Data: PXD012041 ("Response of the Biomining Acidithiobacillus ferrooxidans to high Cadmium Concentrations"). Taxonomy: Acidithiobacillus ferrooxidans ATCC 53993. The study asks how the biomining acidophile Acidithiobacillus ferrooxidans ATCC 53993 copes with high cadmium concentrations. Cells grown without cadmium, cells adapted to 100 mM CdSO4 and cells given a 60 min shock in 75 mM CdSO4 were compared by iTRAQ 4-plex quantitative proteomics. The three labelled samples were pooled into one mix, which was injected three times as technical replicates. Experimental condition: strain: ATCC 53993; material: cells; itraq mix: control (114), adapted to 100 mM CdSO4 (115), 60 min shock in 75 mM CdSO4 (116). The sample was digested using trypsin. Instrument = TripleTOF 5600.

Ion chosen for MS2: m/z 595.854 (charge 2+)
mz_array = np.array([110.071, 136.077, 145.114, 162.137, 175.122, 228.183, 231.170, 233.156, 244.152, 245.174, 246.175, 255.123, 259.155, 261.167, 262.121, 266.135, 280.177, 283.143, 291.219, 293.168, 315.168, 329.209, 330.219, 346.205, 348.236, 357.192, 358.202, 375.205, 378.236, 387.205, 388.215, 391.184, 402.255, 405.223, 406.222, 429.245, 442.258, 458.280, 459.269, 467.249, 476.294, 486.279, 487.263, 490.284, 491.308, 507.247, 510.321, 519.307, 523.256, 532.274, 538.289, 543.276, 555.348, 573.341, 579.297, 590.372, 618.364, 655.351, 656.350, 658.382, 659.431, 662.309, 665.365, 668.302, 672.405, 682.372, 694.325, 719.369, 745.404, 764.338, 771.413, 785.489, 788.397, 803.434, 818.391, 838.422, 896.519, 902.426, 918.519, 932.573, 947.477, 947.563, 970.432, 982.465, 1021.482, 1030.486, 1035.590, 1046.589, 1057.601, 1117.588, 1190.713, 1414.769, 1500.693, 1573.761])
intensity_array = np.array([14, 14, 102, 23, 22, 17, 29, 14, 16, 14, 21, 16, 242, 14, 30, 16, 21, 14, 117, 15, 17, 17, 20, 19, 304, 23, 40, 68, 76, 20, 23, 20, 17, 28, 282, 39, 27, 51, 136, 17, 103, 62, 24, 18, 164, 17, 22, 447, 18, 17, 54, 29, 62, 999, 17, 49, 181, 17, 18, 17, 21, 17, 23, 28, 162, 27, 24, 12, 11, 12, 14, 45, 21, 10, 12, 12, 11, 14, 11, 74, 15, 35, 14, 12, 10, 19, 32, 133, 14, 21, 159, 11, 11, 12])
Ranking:
#1 [+144.1021]-NFLVPQGK[+144.1021] - firm, 99%
Mods: an iTRAQ 4-plex tag on the N-terminus and an iTRAQ 4-plex tag on K8 | Theoretical neutral mass: 1189.7063 Da | Share of listed intensity explained: 64% | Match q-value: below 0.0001 | Protein match: Large ribosomal subunit protein bL9 (rplI, B5EP97) | Taxon: Acidithiobacillus ferrooxidans | Neutral mass: 1189.693 Da | Order not fixed by the main ion series: none
Peak labels:
259.155: b1
291.219: y1
348.236: y2
388.215: b2-H2O
406.222: b2
458.280: y7-NH3++
459.269: y3-NH3
476.294: y3
491.308: a3
519.307: b3
573.341: y4
618.364: b4
672.405: y5
785.489: y6
932.573: y7
1190.713: p